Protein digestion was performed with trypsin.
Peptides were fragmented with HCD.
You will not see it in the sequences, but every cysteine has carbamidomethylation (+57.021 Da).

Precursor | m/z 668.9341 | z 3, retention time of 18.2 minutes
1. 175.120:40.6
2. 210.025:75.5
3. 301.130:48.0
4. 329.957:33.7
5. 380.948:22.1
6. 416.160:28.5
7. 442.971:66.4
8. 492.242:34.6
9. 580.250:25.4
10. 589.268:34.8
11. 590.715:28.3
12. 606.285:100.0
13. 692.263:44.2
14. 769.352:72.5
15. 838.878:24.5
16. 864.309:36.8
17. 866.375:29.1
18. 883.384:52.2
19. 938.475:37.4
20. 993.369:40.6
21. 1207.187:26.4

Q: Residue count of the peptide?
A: The peptide has 16 residues.

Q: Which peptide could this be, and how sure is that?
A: YHDFEGDEENYNTSER (confident)

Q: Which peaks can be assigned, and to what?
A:
* 606.285 = y5
* 769.352 = y6
* 883.384 = y7
* 301.130 = b2
* 692.263 = b5
* 175.120 = y1
* 993.369 = b8
* 864.309 = b7
* 589.268 = y5-NH3
* 492.242 = y4
* 866.375 = y7-NH3
* 416.160 = b3

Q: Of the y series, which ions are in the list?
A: y1, y4, y5, y6 and y7.